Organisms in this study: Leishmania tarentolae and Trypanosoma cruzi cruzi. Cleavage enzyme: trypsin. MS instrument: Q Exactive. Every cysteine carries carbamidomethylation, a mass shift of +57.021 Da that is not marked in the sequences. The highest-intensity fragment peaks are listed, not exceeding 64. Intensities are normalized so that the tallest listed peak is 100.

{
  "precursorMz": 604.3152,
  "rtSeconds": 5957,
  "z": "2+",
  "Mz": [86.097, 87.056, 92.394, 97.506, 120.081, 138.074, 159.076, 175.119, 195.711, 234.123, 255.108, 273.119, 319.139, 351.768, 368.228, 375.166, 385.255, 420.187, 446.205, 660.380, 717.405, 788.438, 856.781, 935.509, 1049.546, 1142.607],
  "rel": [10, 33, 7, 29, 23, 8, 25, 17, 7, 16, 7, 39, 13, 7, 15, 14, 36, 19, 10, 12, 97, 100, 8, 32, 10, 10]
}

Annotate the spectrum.
L/I immonium at 86.097, N immonium at 87.056, F immonium at 120.081, b2 at 159.076, y1 at 175.119, b3-H2O at 255.108, b3 at 273.119, int. GNF at 319.139, y3-NH3 at 368.228, y3 at 385.255, b4 at 420.187, y5 at 660.380, y6 at 717.405, y7 at 788.438, y8 at 935.509, y9 at 1049.546

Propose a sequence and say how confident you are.
1) TGNFAGFQPLR (very high)

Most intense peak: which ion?
That peak, m/z 788.438, is y7: the last 7 residues (AGFQPLR), charge 1+.

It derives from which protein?
Chromosome passenger complex (CPC) protein INCENP N terminal (C4B63_2g152, A0A2V2W2H3, Trypanosoma cruzi), residues 555 to 565; number of other genes with the same peptide: 2.

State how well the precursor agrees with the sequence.
The mass error is +1.1 ppm, as the calculated m/z is 604.3146.